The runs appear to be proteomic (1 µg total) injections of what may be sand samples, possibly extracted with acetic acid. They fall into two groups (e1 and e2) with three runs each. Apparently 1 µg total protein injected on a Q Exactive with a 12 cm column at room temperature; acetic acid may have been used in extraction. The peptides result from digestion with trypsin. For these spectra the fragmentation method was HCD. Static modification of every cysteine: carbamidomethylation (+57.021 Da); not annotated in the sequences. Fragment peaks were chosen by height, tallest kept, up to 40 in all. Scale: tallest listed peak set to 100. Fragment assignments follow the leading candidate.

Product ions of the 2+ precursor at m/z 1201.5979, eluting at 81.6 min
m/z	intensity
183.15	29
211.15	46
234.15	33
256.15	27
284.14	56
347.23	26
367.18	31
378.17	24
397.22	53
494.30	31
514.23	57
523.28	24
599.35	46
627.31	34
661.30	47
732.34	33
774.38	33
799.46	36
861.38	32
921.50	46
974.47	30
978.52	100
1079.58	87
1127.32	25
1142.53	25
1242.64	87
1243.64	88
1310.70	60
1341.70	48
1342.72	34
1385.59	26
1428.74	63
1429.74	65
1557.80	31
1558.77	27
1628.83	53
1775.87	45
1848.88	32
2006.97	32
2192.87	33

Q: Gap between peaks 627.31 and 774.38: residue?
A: The separation is 147.07, consistent with phenylalanine (F) at residue mass 147.07.

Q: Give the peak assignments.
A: 183.15: a2 | 211.15: b2 | 234.15: y2 | 256.15: internal PW-CO | 284.14: internal PW | 347.23: y3 | 378.17: internal TEF | 397.22: b3 | 494.30: y4 | 514.23: internal PWTE | 627.31: b5 | 661.30: internal PWTEF | 774.38: b6 | 921.50: y8 | 974.47: b8 | 978.52: y9 | 1079.58: y10 | 1142.53: b10-H2O | 1242.64: y11 | 1243.64: y11 isotope | 1341.70: y12 | 1428.74: y13 | 1429.74: y13 isotope | 1557.80: y14 | 1628.83: y15 | 1775.87: y16

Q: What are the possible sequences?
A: LPWTEFAESVYTGPTTQFLSK
Assignment confidence: 0.99
Alternatives: none close

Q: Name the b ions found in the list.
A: b2, b3, b5, b6 and b8.

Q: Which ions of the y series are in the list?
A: y2, y3, y4, y8, y9, y10, y11, y12, y13, y14, y15 and y16.

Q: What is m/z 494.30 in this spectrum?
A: m/z 494.30 is assigned as y4, that is, the last 4 residues (FLSK), charge 1+.